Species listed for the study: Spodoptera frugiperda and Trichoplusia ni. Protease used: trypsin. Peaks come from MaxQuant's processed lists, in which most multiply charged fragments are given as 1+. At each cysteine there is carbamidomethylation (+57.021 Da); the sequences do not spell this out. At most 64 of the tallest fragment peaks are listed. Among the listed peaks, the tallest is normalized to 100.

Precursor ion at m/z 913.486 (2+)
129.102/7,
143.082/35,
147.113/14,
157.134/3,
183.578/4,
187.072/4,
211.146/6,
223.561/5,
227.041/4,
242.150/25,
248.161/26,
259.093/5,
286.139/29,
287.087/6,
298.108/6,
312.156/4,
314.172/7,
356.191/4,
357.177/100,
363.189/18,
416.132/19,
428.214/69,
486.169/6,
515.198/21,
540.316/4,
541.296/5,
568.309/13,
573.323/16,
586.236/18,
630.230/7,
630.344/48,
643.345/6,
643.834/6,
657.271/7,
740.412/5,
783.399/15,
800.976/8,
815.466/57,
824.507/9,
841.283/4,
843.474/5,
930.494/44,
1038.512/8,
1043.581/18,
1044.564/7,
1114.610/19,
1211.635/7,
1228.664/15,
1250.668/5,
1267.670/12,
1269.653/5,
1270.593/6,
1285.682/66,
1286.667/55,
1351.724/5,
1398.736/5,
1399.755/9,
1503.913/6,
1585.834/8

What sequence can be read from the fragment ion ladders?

Charge 2+ and m/z 913.486 put the neutral mass of the precursor at 1824.957 Da.

y series, reading in from the C-terminus, initial value water plus a proton (19.018):
y1 147.113: +128.095 = K
y2 248.161: +101.048 = T
y3 363.189: +115.028 = D
y5 573.323: +210.134 = possibly L/I + P
y6 630.344: +57.021 = G
y8 815.466: +185.122 = possibly G + K
y9 930.494: +115.028 = D
y10 1043.581: +113.087 = L/I
y11 1114.610: +71.029 = A
y12 1228.664: +114.054 = N
y13 1285.682: +57.018 = G
Subtracting the last y ion from MH+: 540.28 = a gap of unknown composition

Start at 1.007 (a proton) and follow the b series from the N-terminus:
b ion 143.082: +142.075 = a mass that would fit A + A
b ion 242.150: +99.068 = V
b ion 357.177: +115.027 = D
b ion 428.214: +71.037 = A
b ion 541.296: +113.082 = L/I
b ion 783.399: +242.103 = possibly N + Q

What the steps support is (142.075 Da)VDALGNALD(185.122 Da)G(210.134 Da)DTK; they leave the rest open. Each L may be isoleucine.

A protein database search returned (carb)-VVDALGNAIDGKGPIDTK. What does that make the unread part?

(carb)-V accounts for the 142.075 gap (calc. 142.074).
GK accounts for the 185.122 gap (calc. 185.116).
PI accounts for the 210.134 gap (calc. 210.137).
Peptide mass: 1824.958 Da (calculated).

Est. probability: 0.90
Assigned peaks:
| m/z | ion |
|---|---|
| 129.102 | y1-H2O |
| 143.082 | b1 |
| 147.113 | y1 |
| 187.072 | DA internal |
| 211.146 | PI internal |
| 242.150 | b2 |
| 248.161 | y2 |
| 286.139 | VDA internal |
| 356.191 | ALGN internal |
| 357.177 | b3 |
| 363.189 | y3 |
| 428.214 | b4 |
| 541.296 | b5 |
| 573.323 | y5 |
| 630.344 | y6 |
| 643.345 | y13^2 |
| 783.399 | b8 |
| 815.466 | y8 |
| 930.494 | y9 |
| 1043.581 | y10 |
| 1114.610 | y11 |
| 1211.635 | y12-NH3 |
| 1228.664 | y12 |
| 1267.670 | y13-H2O |
| 1285.682 | y13 |
| 1398.736 | y14 |